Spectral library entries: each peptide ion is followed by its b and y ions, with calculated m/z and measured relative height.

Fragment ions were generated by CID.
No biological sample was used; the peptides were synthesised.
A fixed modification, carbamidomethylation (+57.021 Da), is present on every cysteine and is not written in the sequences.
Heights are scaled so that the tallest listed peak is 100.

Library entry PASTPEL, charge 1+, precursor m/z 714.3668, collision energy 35
(358.197 100) (y(3)+);
(357.177 36) (b(4)+);
(583.272 27) (b(6)+);
(459.245 14) (y(4)+);
(546.277 6) (y(5)+);
(454.230 3) (b(5)+);
(256.129 2) (b(3)+);
(617.314 2) (y(6)+);
(261.145 1) (y(2)+)

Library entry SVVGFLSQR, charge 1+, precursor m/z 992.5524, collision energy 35
(690.382 100) (b(7)+);
(707.383 56) (y(6)+);
(806.452 39) (y(7)+);
(650.362 30) (y(5)+);
(490.266 29) (b(5)+);
(503.294 28) (y(4)+);
(603.350 24) (b(6)+);
(390.210 16) (y(3)+);
(303.178 14) (y(2)+);
(818.441 14) (b(8)+);
(343.198 10) (b(4)+);
(905.520 10) (y(8)+);
(286.176 6) (b(3)+)

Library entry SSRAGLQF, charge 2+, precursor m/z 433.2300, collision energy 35
(700.374 100) (b(7)+);
(350.690 71) (b(7)++);
(166.086 50) (y(1)+);
(572.315 34) (b(6)+);
(294.145 14) (y(2)+);
(331.172 8) (b(3)+);
(402.210 7) (b(4)+);
(407.229 6) (y(3)+);
(535.287 6) (y(5)+);
(459.231 5) (b(5)+);
(389.714 4) (y(7)++);
(691.389 3) (y(6)+);
(175.071 2) (b(2)+);
(286.661 2) (b(6)++)

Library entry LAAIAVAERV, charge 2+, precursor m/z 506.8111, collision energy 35
(448.272 100) (b(9)++);
(644.373 85) (y(6)+);
(573.336 57) (y(5)+);
(474.267 54) (y(4)+);
(539.355 33) (b(6)+);
(369.250 28) (b(4)+);
(440.287 28) (b(5)+);
(256.166 26) (b(3)+);
(403.230 26) (y(3)+);
(828.494 24) (y(8)+);
(610.392 18) (b(7)+);
(757.457 14) (y(7)+);
(185.128 13) (b(2)+);
(274.187 8) (y(2)+);
(739.435 7) (b(8)+);
(895.536 6) (b(9)+);
(414.751 5) (y(8)++);
(899.531 2) (y(9)+)

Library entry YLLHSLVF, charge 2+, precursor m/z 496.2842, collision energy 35
(826.482 100) (b(7)+);
(166.086 40) (y(1)+);
(413.745 24) (b(7)++);
(727.414 15) (b(6)+);
(414.753 14) (y(7)++);
(265.155 9) (y(2)+);
(715.414 9) (y(6)+);
(277.155 3) (b(2)+);
(378.239 3) (y(3)+);
(465.271 2) (y(4)+);
(527.298 2) (b(4)+);
(602.330 1) (y(5)+);
(828.498 1) (y(7)+)

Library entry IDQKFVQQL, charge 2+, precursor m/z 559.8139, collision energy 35
(494.267 100) (b(8)++);
(731.409 51) (b(6)+);
(859.467 46) (b(7)+);
(485.272 38) (b(4)+);
(388.219 27) (y(3)+);
(445.758 21) (y(7)++);
(503.272 18) (y(8)++);
(890.509 17) (y(7)+);
(260.160 16) (y(2)+);
(357.177 15) (b(3)+);
(243.140 14) (b(4)++);
(487.287 14) (y(4)+);
(634.356 14) (y(5)+);
(762.451 12) (y(6)+);
(632.340 11) (b(5)+);
(229.118 9) (b(2)+);
(987.526 8) (b(8)+);
(1005.536 6) (y(8)+);
(430.237 5) (b(7)++);
(316.674 3) (b(5)++);
(381.729 2) (y(6)++)

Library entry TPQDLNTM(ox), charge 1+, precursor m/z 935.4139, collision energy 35
(669.320 100) (b(6)+);
(555.277 97) (b(5)+);
(770.368 78) (b(7)+);
(442.193 37) (b(4)+);
(737.313 26) (y(6)+);
(834.366 20) (y(7)+);
(494.228 14) (y(4)+);
(609.255 12) (y(5)+);
(381.144 7) (y(3)+);
(327.166 4) (b(3)+);
(267.101 3) (y(2)+)

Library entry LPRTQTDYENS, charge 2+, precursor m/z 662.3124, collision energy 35
(609.791 100) (b(10)++);
(1104.532 85) (b(9)+);
(812.426 58) (b(7)+);
(975.489 53) (b(8)+);
(552.770 46) (b(9)++);
(596.352 38) (b(5)+);
(605.770 22) (y(10)++);
(512.199 16) (y(4)+);
(697.399 15) (b(6)+);
(957.380 12) (y(8)+);
(220.093 9) (y(2)+);
(627.226 9) (y(5)+);
(349.135 8) (y(3)+);
(367.245 8) (b(3)+);
(406.717 8) (b(7)++);
(728.273 7) (y(6)+);
(468.293 3) (b(4)+);
(488.248 3) (b(8)++);
(557.244 3) (y(9)++);
(1113.481 3) (y(9)+);
(856.332 1) (y(7)+)

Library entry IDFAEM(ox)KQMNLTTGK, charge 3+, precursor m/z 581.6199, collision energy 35
(757.871 100) (y(13)++);
(815.384 40) (y(14)++);
(684.336 30) (y(12)++);
(633.357 16) (y(6)+);
(229.118 12) (b(2)+);
(648.818 12) (y(11)++);
(490.231 11) (b(8)++);
(764.397 9) (y(7)+);
(406.230 8) (y(4)+);
(555.752 8) (b(9)++);
(519.314 7) (y(5)+);
(669.315 6) (b(11)++);
(376.187 5) (b(3)+);
(510.779 4) (y(9)++);
(382.702 3) (y(7)++);
(447.224 3) (b(4)+);
(576.266 3) (b(5)+);
(305.182 2) (y(3)+);
(612.773 2) (b(10)++);
(719.839 2) (b(12)++);
(770.363 2) (b(13)++);
(798.873 2) (b(14)++);
(851.397 2) (b(7)+);
(892.456 2) (y(8)+);
(979.455 2) (b(8)+);
(204.134 1) (y(2)+);
(446.731 1) (y(8)++);
(723.302 1) (b(6)+)

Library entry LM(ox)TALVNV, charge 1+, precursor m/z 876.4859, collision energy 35
(645.364 100) (b(6)+);
(759.407 47) (b(7)+);
(546.296 29) (b(5)+);
(616.366 14) (y(6)+);
(433.212 12) (b(4)+);
(444.282 3) (y(4)+);
(515.319 3) (y(5)+);
(362.174 2) (b(3)+);
(261.127 1) (b(2)+);
(331.198 1) (y(3)+)